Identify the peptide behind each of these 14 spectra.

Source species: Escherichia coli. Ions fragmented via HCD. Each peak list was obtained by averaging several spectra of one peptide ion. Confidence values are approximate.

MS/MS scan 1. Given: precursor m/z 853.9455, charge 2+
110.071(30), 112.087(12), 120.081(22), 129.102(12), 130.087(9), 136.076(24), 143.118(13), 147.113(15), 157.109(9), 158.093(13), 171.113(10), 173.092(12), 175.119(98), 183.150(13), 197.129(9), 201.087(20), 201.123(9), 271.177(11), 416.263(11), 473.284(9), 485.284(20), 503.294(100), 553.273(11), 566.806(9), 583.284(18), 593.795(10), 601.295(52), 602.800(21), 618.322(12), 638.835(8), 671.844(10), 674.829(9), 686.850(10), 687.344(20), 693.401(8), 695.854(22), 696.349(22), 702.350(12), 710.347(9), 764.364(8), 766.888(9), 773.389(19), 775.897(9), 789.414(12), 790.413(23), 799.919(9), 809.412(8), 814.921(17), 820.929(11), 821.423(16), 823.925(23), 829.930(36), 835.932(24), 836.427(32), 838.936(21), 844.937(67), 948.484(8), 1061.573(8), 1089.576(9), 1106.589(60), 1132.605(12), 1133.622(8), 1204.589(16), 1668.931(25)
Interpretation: EAVNQVIALLDSGALR with a potassium ion in place of a proton (+37.956 Da) (unlocalised) (fairly confident)
Protein match: 2,3,4,5-tetrahydropyridine-2,6-dicarboxylate N-succinyltransferase (dapD, P0A9D8)
Fragment ions:
y5: 503.294
y1: 175.119
p-18(2+): 844.937
y6-17: 601.295
y5-18: 485.284
b11: 1204.589
y1-17: 158.093
R-17 immonium: 112.087
y6: 618.322
y2-17: 271.177
y4: 416.263
b10: 1089.576
y1-18: 157.109
a10: 1061.573

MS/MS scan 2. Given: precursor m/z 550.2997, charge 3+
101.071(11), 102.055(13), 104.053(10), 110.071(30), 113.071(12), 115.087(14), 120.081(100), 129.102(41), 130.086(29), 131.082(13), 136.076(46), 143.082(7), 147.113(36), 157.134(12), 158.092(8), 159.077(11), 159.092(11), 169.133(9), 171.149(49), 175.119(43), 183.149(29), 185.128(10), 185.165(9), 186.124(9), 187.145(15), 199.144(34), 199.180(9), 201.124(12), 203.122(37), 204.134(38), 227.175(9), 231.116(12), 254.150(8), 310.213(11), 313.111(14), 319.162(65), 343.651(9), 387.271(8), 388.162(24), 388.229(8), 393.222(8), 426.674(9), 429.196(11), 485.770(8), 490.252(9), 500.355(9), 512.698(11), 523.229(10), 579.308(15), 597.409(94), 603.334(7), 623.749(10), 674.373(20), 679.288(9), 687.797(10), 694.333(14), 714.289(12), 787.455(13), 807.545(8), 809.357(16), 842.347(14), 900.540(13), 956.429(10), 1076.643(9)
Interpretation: YSHYYQPLPLVLR (confident)
Cleavages seen: 7 of 12; Protein match: Bifunctional aspartokinase/homoserine dehydrogenase 1 (thrA, P00561)
Fragment ions:
y5: 597.409
Y immonium: 136.076
y1: 175.119
H immonium: 110.071
b3: 388.162
b6: 842.347
b5: 714.289
internal PLV: 310.213
Q immonium: 101.071
y4: 500.355
y7: 807.545
y1-17: 158.092
y3: 387.271

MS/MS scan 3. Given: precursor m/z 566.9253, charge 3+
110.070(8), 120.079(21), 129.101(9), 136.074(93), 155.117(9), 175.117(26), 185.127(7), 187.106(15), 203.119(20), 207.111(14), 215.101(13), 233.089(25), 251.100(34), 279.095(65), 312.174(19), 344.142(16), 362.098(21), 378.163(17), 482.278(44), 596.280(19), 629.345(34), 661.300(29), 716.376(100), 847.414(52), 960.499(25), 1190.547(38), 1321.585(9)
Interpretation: YDVMN(+0.98)DLMSFGIHR (confident)
Cleavages seen: 10 of 13; Protein match: Ubiquinone/menaquinone biosynthesis C-methyltransferase UbiE (ubiE, P0A887)
Fragment ions:
y6: 716.376
Y immonium: 136.074
b2: 279.095
y7: 847.414
y4: 482.278
y10: 1190.547
y5: 629.345
a2: 251.100
y11(2+): 661.300
y1: 175.117
y8: 960.499
F immonium: 120.079
internal MN(+0.98)D: 362.098
y2: 312.174
b3: 378.163
internal N(+0.98)DL: 344.142
internal DV-28: 187.106
internal DV: 215.101
y11: 1321.585
H immonium: 110.070

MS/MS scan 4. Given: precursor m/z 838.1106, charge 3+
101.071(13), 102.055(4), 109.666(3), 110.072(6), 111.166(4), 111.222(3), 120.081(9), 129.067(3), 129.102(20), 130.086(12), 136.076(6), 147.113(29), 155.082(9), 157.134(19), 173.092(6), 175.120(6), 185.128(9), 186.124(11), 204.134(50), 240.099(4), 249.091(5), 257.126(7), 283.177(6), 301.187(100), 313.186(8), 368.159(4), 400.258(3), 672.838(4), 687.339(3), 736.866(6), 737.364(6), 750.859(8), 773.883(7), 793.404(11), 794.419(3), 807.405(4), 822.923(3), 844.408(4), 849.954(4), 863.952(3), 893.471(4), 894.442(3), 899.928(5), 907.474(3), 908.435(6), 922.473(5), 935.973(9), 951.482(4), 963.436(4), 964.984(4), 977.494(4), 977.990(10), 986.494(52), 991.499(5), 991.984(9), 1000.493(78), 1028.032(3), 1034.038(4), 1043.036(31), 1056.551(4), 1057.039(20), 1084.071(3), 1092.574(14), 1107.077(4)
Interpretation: AIQQQIENPLAQQILSGELVPGK, carrying a potassium ion in place of a proton (+37.956 Da) at an undetermined site (fairly confident)
Protein match: Chaperone protein ClpB (clpB, P63284)
Fragment ions:
y3: 301.187
y2: 204.134
y1: 147.113
y1-18: 129.102
a2: 157.134
Q immonium: 101.071
y1-17: 130.086
y2-18: 186.124
b2: 185.128
b3: 313.186
y3-18: 283.177
b8: 963.436
E immonium: 102.055
y19-17(2+): 1028.032
y4: 400.258

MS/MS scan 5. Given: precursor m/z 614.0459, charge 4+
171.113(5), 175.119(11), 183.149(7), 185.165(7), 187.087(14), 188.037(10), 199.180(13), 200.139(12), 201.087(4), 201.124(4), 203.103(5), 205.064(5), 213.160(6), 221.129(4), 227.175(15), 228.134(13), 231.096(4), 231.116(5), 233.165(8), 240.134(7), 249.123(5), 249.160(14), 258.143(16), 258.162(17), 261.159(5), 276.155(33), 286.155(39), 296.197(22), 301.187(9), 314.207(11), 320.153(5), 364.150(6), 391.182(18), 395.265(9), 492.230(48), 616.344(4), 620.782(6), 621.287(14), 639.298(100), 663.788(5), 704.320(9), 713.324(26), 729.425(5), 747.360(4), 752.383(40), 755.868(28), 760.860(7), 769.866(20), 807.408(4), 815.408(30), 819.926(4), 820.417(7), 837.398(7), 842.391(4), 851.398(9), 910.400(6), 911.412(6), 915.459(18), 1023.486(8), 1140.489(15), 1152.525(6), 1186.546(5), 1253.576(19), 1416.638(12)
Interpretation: VWTESEKNHEAGGIYLFTDEK (fairly confident)
Cleavages seen: 9 of 20; Protein match: Putative monooxygenase YdhR (ydhR, P0ACX3)
Fragment ions:
y5: 639.298
y4: 492.230
y6: 752.383
b2: 286.155
y2: 276.155
b13(2+): 713.324
b14(2+): 769.866
y3: 391.182
a2: 258.162
y2-18: 258.143
y3-18(2+): 187.087
y5-18: 621.287
internal GGI: 228.134
b13-18(2+): 704.320
b15(2+): 851.398
internal LF-28: 233.165
b18-17(2+): 1023.486
b14-18(2+): 760.860
internal FTD: 364.150
b10(2+): 620.782
internal GI: 171.113
y5(2+): 320.153
internal TE-28: 203.103
internal FT: 249.123
internal LF: 261.159
internal FT-18: 231.116
internal TE: 231.096
internal EA: 201.087
internal FT-28: 221.129

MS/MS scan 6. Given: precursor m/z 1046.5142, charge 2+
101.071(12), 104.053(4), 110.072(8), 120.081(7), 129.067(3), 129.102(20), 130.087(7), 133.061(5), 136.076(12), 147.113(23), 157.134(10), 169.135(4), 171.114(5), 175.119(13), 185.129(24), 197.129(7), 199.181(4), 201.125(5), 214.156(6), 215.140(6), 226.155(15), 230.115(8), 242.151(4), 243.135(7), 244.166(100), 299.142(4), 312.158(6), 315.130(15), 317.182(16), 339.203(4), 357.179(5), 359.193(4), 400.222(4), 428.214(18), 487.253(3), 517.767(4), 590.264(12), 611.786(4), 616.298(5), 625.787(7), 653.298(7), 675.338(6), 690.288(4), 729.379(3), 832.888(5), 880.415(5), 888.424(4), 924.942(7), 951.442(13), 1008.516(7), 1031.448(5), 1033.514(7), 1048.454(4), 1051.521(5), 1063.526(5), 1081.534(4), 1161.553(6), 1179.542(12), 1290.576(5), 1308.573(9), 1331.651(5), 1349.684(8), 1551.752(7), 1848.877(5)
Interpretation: IADQISDAVLDAILEQDPK and a potassium ion in place of a proton (+37.956 Da), position not fixed by the fragments (confident)
Protein match: S-adenosylmethionine synthase (metK, P0A817)
Fragment ions:
y2: 244.166
b2: 185.129
y1: 147.113
y1-18: 129.102
b4: 428.214
internal ADQ: 315.130
y2-18: 226.155
y8: 951.442
y10: 1179.542
Q immonium: 101.071
a2: 157.134
y12: 1349.684
y14: 1551.752
y1-17: 130.087
b10-18: 1008.516
internal QI-28: 214.156
y12(2+): 675.338
y10-18: 1161.553
internal IS: 201.125
y12-18: 1331.651
internal AV: 171.114
b17: 1848.877
internal DQI: 357.179
y7: 880.415
y15(2+): 832.888
y3: 359.193
y9-18: 1048.454
a4: 400.222
internal QI: 242.151
y16-17(2+): 888.424
y4: 487.253

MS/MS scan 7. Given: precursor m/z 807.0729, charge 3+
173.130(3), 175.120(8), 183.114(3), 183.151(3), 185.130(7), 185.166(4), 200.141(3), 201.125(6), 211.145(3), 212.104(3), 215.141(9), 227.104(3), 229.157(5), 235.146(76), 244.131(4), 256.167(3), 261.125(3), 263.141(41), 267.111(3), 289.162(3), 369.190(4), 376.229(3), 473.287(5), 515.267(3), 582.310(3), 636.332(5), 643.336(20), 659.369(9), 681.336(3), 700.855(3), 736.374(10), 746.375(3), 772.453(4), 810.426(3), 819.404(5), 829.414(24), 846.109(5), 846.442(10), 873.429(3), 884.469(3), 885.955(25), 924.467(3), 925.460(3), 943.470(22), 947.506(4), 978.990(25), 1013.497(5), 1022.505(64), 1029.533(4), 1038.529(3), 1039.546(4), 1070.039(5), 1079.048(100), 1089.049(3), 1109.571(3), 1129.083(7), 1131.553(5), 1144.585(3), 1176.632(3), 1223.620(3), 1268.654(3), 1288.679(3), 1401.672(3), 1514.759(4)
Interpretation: YVLSADIWAELERTEPGAWGR (confident)
Cleavages seen: 13 of 20
Fragment ions:
y19(2+): 1079.048
a2: 235.146
y18(2+): 1022.505
b2: 263.141
y15(2+): 885.955
y17(2+): 978.990
y14(2+): 829.414
y16(2+): 943.470
y6: 643.336
y13(2+): 736.374
y1: 175.120
internal LS: 201.125
y11(2+): 636.332
y19-18(2+): 1070.039
y18-18(2+): 1013.497
y9: 1029.533
y12(2+): 700.855
y9(2+): 515.267
b3: 376.229
y8: 873.429
internal LS-28: 173.130
internal LS-18: 183.114
internal EP: 227.104

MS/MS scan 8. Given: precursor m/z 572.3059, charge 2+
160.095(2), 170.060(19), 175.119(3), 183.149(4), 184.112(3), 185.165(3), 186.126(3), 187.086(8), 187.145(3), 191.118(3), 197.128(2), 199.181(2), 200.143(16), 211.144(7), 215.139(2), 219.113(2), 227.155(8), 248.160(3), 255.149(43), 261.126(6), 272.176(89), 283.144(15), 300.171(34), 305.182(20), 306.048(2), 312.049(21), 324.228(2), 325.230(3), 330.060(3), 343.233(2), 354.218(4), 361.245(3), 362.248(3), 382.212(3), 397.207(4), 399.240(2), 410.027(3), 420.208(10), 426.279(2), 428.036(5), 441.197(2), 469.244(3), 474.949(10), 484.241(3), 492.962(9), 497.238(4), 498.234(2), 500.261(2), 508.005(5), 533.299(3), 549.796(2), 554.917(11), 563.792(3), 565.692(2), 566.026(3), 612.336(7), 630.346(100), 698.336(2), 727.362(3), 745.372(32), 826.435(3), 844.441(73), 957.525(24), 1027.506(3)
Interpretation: WLVDPLDGTK (confident)
Cleavages seen: 8 of 9; Protein match: 3'(2'),5'-bisphosphate nucleotidase CysQ (cysQ, P22255)
Fragment ions:
y6: 630.346
a2: 272.176
y8: 844.441
b2: 300.171
y7: 745.372
y9: 957.525
y3: 305.182
y4: 420.208
y6-18: 612.336
internal PL: 211.144
internal PL-28: 183.149
y5: 533.299
y7-18: 727.362
y8-18: 826.435
p-17(2+): 563.792
internal PLDGT: 484.241
y2: 248.160
b3: 399.240
internal DPLD: 441.197

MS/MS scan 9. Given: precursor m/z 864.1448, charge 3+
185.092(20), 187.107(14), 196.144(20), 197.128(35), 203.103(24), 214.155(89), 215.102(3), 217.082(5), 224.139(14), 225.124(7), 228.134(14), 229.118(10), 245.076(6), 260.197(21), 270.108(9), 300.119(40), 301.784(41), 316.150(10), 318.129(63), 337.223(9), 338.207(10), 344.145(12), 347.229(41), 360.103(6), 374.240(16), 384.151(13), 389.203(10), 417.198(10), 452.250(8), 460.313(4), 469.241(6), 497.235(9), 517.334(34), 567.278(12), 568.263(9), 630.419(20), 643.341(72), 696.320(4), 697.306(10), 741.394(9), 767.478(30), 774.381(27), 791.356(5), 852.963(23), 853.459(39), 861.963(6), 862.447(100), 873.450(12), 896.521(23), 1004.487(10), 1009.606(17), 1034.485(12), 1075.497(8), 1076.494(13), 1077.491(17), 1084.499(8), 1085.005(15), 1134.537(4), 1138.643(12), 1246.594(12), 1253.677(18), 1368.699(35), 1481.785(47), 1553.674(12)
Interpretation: DKNILAGRQILDDELEHLGISLK (confident)
Cleavages seen: 13 of 22; Protein match: GTP pyrophosphokinase (relA, P0AG20)
Fragment ions:
y13: 1481.785
y3: 347.229
y15-17(2+): 853.459
y12: 1368.699
y5: 517.334
y7: 767.478
y8: 896.521
y15-18(2+): 852.963
y2: 260.197
y6: 630.419
y11: 1253.677
y9: 1009.606
y10: 1138.643
internal LDD: 344.145
y13(2+): 741.394
internal DDE: 360.103
y15(2+): 861.963
y4: 460.313

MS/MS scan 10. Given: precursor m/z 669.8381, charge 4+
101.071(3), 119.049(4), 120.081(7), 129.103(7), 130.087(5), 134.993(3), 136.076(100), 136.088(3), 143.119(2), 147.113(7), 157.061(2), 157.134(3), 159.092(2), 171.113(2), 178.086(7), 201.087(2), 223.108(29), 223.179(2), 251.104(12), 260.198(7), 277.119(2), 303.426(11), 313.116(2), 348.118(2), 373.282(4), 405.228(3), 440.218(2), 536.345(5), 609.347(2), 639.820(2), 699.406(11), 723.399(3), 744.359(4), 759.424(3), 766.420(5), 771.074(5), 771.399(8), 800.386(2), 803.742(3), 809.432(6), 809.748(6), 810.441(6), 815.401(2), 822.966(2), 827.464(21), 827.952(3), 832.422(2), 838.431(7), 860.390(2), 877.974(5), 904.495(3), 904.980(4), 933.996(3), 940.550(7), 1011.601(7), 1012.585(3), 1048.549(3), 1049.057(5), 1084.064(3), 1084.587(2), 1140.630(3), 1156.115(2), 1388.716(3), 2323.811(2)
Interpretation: YSDGSANNLTHKTFEAIQYYLLK (confident)
Cleavages seen: 15 of 22; Protein match: Ribonucleoside-diphosphate reductase 1 subunit alpha (nrdA, P00452)
Fragment ions:
Y immonium: 136.076
a2: 223.108
y6: 827.464
b2: 251.104
y5: 699.406
y20(3+)+i: 771.399
y2: 260.198
y1: 147.113
F immonium: 120.081
y22(3+): 838.431
y1-18: 129.103
y7: 940.550
y8: 1011.601
y6-17: 810.441
y21(3+): 809.432
y17(2+)+i: 1049.057
y4: 536.345
y1-17: 130.087
y20(3+): 771.074
y14(2+): 877.974
y3: 373.282
Q immonium: 101.071
y9: 1140.630
y18(2+): 1084.064
y17(2+): 1048.549
internal YYL: 440.218
b16-17(2+): 860.390
y20(2+): 1156.115
internal FE: 277.119
internal EA: 201.087
b3-18: 348.118

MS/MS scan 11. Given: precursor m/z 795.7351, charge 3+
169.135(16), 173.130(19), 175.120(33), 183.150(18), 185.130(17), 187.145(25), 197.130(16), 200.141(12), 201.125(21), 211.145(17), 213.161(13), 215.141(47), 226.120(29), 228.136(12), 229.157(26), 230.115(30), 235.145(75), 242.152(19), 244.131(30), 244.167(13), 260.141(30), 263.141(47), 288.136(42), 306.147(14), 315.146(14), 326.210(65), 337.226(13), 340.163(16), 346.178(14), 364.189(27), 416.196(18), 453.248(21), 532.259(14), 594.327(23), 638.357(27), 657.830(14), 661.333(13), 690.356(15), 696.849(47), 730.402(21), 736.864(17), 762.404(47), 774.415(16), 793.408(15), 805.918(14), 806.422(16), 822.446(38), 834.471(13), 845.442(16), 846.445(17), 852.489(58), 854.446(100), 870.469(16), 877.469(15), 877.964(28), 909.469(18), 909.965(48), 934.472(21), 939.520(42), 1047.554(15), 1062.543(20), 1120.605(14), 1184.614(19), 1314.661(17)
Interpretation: YVTWQPSPLEHIEM(+15.99)LEQLR (confident)
Cleavages seen: 9 of 18
Fragment ions:
y14(2+): 854.446
a2: 235.145
y15-17(2+): 909.965
b2: 263.141
y12(2+): 762.404
y14-64(2+): 822.446
y1: 175.120
b3: 364.189
y12-64(2+): 730.402
y7: 934.472
y9: 1184.614
internal TWQ: 416.196
y15-18(2+): 909.469
p-64(3+): 774.415
y13(2+)+i: 806.422
y14-18(2+): 845.442
y7-64: 870.469
y8: 1047.554
y9-64: 1120.605
y13(2+): 805.918
b3-18: 346.178
b4-18: 532.259
internal PSPLEH: 661.333

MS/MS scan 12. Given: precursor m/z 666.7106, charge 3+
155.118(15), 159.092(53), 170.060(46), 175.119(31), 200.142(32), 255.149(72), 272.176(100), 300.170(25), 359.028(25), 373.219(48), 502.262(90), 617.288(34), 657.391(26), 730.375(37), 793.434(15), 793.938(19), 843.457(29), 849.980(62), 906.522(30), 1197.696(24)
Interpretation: WLLTRPQFLILDEPTR (confident)
Cleavages seen: 9 of 15; Protein match: Galactofuranose transporter ATP-binding protein YtfR (ytfR, Q6BEX0)
Fragment ions:
a2: 272.176
y4: 502.262
y14(2+): 849.980
W immonium: 159.092
y3: 373.219
y6: 730.375
y5: 617.288
y1: 175.119
y15(2+): 906.522
y7: 843.457
b2: 300.170
y13(2+)+i: 793.938
y13(2+): 793.434

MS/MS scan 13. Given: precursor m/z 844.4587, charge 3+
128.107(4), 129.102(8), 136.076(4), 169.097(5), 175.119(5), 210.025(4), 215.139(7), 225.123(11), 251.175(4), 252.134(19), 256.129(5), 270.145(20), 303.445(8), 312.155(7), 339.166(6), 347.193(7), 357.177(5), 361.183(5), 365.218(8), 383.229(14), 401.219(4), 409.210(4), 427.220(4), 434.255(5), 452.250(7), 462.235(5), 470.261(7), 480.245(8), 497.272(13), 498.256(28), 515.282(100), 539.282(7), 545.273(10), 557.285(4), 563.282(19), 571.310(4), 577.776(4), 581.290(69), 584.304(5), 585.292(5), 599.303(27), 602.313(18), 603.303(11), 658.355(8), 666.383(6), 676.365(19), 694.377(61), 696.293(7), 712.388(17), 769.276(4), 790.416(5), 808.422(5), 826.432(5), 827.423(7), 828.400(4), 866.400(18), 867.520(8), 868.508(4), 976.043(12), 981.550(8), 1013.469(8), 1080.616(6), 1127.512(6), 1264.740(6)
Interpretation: YTTSKPAYNQIAIVNPQLKPER (fairly confident)
Cleavages seen: 8 of 21
Fragment ions:
b5: 581.290
b5-18: 563.282
y17(2+): 976.043
y8: 981.550
y7: 867.520
y9: 1080.616
y11: 1264.740
y1: 175.119
y7(2+): 434.255
y3: 401.219
Y immonium: 136.076
b10(2+): 577.776

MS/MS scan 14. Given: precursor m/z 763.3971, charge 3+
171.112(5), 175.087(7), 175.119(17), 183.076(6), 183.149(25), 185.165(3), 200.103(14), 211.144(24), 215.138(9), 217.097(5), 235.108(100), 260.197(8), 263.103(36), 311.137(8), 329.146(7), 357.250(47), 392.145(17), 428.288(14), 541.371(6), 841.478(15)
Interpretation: DFEAQLASTEKQVGNELAPLK (fairly confident)
Cleavages seen: 7 of 20
Fragment ions:
a2: 235.108
y3: 357.250
b2: 263.103
internal PL-28: 183.149
internal PL: 211.144
b3: 392.145
y8: 841.478
internal AQ: 200.103
y4: 428.288
y2: 260.197
internal EAQ-18: 311.137
internal EAQ: 329.146
y5: 541.371